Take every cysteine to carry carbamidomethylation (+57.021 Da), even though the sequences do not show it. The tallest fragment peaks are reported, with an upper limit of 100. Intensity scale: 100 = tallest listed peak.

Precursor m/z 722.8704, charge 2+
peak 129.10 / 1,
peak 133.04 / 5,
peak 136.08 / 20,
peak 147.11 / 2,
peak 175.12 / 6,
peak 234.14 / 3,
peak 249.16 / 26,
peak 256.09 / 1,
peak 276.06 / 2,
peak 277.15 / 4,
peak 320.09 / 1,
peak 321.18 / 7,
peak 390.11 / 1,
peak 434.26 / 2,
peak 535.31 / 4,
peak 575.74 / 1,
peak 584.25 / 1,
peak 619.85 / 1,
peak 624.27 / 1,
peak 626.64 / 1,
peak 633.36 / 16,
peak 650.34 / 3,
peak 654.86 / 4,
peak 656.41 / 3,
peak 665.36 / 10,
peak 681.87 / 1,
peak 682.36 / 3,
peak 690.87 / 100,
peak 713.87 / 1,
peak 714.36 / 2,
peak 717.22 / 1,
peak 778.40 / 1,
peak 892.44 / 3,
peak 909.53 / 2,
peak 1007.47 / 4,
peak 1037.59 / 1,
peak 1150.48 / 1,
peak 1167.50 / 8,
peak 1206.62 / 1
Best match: DM[Oxidation]GAQGGRPSLIAR - 0.90
Error: +0.7 ppm | Matched intensity: 56% | Cleavages seen: 4 of 13 | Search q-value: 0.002 | Protein match: Chromobox protein homolog 8 (CBX8, Q9HC52) | Protein positions: 323-336 | Measured neutral mass: 1443.726 Da | Residues the ladder does not order: M2-G3, A4-R8, P9-A13
Fragment assignments: y1 +R (175.12), y6 (656.41), y13^2+ (665.36), b3 +DM[Oxidation]G (320.09), y9-NH3 (909.53), y10-NH3 (1037.59), y13-CH4SO^2+ (633.36), b3-CH4SO (256.09), b13-CH4SO (1206.62), parent-CH4SO^2+ (690.87), parent-H2O^2+ (713.87), parent-NH3^2+ (714.36)

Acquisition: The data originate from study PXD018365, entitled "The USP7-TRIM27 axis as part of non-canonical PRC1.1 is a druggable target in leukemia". Taxonomy: Homo sapiens. Experimental condition: strain: K562; genotype: expressing GFP-RING1B; treatment: vehicle (DMSO); extract: GFP-Trap pull-down. The peptides come from proteins digested with trypsin. Run on Q Exactive, fragmented with HCD.